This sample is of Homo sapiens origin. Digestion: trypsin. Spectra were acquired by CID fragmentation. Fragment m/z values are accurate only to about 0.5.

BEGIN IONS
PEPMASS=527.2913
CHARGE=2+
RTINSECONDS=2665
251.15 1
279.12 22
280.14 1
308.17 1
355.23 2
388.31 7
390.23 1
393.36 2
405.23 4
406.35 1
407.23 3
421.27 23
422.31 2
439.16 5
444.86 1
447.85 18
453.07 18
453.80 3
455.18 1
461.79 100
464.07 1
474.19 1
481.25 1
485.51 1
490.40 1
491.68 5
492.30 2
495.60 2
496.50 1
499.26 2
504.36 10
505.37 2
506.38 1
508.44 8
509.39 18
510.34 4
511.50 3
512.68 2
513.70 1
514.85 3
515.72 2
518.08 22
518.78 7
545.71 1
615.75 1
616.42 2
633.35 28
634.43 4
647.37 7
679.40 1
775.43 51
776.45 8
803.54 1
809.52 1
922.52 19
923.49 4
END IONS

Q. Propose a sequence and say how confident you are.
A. LHGLPEQFL (prob. 0.99)

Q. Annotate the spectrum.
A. y(2) +FL = 279.12; y(3) +Q = 407.23; y(5) +PE = 633.35; b(4) = 421.27; b(6) +PE = 647.37; b(7) +Q = 775.43; b(8) +F = 922.52; y(5)-NH3 = 616.42; b(8) 2+ or y(8)-H2O 2+ = 461.79; b(4) iso1 = 422.31; y(5) iso1 = 634.43; b(7) iso1 = 776.45

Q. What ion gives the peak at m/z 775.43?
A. The ion at m/z 775.43 is b(7), corresponding to the first 7 residues (LHGLPEQ), charge 1+.

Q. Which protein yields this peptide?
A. DNA topoisomerase 2-beta (TOP2B, Q02880), residues 698 to 706.